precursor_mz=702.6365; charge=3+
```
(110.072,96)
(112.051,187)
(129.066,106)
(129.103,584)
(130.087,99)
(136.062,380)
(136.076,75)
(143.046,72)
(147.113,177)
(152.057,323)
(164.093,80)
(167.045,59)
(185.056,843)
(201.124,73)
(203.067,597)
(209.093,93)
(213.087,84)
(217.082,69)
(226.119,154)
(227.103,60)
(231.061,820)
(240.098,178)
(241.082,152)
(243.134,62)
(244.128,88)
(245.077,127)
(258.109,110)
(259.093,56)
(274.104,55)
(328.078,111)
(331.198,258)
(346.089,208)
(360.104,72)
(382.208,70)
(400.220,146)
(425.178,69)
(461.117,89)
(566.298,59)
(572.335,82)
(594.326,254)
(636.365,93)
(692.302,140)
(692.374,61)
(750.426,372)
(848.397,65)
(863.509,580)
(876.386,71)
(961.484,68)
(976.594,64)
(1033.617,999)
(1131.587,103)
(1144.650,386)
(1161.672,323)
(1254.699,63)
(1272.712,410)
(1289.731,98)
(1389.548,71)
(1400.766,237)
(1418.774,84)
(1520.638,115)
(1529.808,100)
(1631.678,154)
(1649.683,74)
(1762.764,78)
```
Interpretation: DDDDEEQQGLIRPPS(ph)PSK
Match probability: 98%
Mods: phosphorylation on S15
Elemental formula: C83H133N24O38P
Calculated monoisotopic mass: 2104.8950 Da
Precursor mass error: -3.5 ppm
Explained intensity: 58%
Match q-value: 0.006
Observed mass: 2104.888 Da
Termini: one end was not made by the enzyme
Residues the ladder does not order: E5-Q8, G9-L10, P13-S15, P16-S17
Ion assignments:
- y1, 147.113
- y3, 331.198
- y6, 692.302
- y7, 848.397
- y8, 961.484
- y10, 1131.587
- y10++, 566.298
- b2, 231.061
- b3, 346.089
- b4, 461.117
- y1-H2O, 129.103
- y1-NH3, 130.087
- y4-H3PO4, 400.220
- y6-H3PO4, 594.326
- y7-H3PO4, 750.426
- y8-H3PO4, 863.509
- y9-H3PO4, 976.594
- y10-H3PO4, 1033.617
- y11-H3PO4, 1161.672
- y12-H3PO4, 1289.731
- y13-H3PO4, 1418.774
- b3-H2O, 328.078
- a2, 203.067
- internal DE-CO, 217.082
- internal EQ-H2O, 240.098
- internal EE-H2O, 241.082
- internal DE, 245.077
- internal EQ, 258.109
- internal EE, 259.093
- internal DDE, 360.104

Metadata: This sample is of Exaiptasia diaphana origin. Phosphoproteomics of the sea anemone Aiptasia comparing aposymbiotic (symbiont-free) and symbiotic anemones. Conditions of this sample: material: whole anemones; extract: TiO2 phosphopeptide enrichment after high pH fractionation. Proteolytic enzyme: trypsin. Charge deconvolution was applied to those fragments whose charge was readable.